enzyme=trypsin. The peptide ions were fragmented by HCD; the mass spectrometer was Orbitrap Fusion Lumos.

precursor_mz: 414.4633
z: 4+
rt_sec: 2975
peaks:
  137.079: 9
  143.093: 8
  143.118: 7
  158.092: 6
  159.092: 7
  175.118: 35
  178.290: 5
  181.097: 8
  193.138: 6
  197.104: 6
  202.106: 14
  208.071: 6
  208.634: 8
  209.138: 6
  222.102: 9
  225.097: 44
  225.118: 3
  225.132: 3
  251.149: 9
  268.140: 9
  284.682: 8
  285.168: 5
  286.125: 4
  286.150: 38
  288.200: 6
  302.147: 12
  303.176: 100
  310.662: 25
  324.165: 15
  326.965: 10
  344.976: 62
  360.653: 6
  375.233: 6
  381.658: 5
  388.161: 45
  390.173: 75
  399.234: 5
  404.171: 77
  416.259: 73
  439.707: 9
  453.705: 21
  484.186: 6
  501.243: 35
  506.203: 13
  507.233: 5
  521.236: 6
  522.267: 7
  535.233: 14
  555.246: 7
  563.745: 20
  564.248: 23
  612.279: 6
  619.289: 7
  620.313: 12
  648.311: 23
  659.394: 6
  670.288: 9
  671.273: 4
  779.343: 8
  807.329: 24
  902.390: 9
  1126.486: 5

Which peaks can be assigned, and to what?
158.092 y1-NH3; 159.092 immonium W; 175.118 y1; 197.104 a2; 208.634 y3++; 225.097 b2; 285.168 y2-H2O; 286.150 y2-NH3; 303.176 y2; 324.165 b3; 399.234 y3-NH3; 404.171 b6++; 416.259 y3; 453.705 b7++; 535.233 b8++; 563.745 b9++; 564.248 b9++ 13C; 779.343 a6; 807.329 b6; 1126.486 b9

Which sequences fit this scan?
SHVC[Carbamidomethyl]WHVYGLLQR (0.99)

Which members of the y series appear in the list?
y1, y2 and y3.

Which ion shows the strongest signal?
Peak at m/z 303.176, assigned y2: the last 2 residues (QR), charge 1+.

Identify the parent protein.
N-alpha-acetyltransferase 15, NatA auxiliary subunit (Naa15, Q80UM3), residues 79 to 91; number of other genes with the same peptide: 1.